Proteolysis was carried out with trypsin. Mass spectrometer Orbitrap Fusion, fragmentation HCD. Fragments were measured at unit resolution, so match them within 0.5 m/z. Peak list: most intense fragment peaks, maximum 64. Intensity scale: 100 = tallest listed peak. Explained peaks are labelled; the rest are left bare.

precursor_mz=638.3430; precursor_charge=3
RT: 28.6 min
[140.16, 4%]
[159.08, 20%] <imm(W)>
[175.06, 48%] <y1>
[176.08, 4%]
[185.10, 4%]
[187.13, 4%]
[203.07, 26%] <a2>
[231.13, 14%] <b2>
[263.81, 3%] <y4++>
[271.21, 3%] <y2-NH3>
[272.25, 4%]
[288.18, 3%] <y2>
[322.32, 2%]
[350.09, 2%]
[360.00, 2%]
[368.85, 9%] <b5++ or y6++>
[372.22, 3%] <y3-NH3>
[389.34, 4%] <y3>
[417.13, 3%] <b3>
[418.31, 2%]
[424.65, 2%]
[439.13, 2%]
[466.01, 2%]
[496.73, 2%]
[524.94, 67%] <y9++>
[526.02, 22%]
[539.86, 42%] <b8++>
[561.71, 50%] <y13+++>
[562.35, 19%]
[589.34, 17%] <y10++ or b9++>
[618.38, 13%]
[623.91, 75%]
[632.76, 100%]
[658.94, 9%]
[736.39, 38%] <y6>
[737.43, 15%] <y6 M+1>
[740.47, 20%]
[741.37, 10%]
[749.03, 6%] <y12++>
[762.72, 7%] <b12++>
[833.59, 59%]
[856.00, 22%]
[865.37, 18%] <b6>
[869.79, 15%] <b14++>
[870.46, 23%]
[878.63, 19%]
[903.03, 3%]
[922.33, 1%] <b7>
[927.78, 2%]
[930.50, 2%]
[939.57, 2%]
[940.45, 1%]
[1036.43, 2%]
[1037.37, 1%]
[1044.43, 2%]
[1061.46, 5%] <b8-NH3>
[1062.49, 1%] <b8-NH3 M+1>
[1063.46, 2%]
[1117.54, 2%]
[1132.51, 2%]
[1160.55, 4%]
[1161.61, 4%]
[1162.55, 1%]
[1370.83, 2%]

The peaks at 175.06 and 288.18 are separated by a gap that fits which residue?
The spacing comes out at 113.12. That corresponds to leucine or isoleucine (L/I), residue mass 113.08.

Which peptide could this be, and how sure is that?
TEWYREGRVPLHTLR (secure, 99%)

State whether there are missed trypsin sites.
Cleavage was missed after R5 and R8, for a total of 2.

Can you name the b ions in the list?
b2, b3, b6, b7, b8, b12 and b14.

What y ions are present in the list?
y1, y2, y3, y4, y6, y9, y12 and y13.